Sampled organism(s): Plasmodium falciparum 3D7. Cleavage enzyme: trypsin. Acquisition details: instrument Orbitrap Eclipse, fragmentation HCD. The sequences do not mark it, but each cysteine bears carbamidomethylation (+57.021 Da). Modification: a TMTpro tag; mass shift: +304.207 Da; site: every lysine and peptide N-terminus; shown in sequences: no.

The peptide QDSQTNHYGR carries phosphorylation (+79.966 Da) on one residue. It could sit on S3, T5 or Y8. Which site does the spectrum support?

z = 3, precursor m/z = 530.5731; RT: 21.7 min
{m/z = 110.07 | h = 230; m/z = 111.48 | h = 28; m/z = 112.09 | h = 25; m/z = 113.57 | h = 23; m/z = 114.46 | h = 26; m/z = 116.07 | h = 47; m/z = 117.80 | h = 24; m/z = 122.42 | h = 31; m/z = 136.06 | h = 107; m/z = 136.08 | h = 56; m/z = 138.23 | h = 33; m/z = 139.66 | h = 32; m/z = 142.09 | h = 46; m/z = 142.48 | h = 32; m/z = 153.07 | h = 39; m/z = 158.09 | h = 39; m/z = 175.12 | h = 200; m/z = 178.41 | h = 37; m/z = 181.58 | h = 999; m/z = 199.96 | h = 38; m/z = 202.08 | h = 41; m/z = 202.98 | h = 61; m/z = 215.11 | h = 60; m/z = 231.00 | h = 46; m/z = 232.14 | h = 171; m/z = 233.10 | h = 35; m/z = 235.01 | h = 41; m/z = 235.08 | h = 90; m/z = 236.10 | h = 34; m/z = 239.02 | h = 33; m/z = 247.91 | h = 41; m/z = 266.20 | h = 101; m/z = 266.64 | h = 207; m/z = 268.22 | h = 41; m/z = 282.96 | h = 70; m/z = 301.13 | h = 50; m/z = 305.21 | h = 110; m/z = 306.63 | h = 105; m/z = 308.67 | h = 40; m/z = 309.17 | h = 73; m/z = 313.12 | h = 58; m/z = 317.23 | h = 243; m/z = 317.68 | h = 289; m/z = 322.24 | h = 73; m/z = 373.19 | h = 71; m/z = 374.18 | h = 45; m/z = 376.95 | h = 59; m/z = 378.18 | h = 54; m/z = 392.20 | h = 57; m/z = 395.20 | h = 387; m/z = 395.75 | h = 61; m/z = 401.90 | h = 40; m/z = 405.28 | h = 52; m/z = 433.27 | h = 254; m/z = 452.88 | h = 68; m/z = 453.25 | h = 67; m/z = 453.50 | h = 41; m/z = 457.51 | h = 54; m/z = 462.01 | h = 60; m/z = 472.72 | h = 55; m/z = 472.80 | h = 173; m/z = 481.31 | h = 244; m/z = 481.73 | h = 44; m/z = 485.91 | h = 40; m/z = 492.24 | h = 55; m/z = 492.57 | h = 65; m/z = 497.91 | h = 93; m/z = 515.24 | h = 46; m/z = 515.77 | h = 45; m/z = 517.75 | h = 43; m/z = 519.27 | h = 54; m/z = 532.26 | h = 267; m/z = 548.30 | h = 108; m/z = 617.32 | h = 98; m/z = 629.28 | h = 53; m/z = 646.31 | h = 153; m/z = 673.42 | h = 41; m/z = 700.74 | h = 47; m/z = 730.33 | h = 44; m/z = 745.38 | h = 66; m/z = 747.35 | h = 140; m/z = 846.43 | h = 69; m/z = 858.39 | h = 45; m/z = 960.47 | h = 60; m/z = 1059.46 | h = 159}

The site is S3, and the peptide is written QDS[Phospho]QTNHYGR. Localization to S3 is in line with y6++ at 374.18 and y6 at 747.35; localization to T5 is not. For y4++ at 266.64, y3 at 395.20 and y4 at 532.26, S3 gives a match and placement on Y8 gives none.

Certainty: high, 99%
Annotated peaks:
- imm(H), 110.07
- imm(R-NH3), 112.09
- imm(Y), 136.08
- y1-NH3, 158.09
- y1, 175.12
- y2-NH3, 215.11
- y2, 232.14
- y4++, 266.64
- internal HY, 301.13
- whole tag, 305.21
- y6++, 374.18
- y3-NH3, 378.18
- y3, 395.20
- a1, 405.28
- b1, 433.27
- y8-H3PO4++, 472.72
- p-H3PO4+++, 497.91
- y4-NH3, 515.24
- y4, 532.26
- b2, 548.30
- b3-H3PO4, 617.32
- y5-NH3, 629.28
- y5, 646.31
- y6-NH3, 730.33
- b4-H3PO4, 745.38
- y6, 747.35
- b5-H3PO4, 846.43
- y7-NH3, 858.39
- b6-H3PO4, 960.47
- y9-H3PO4, 1059.46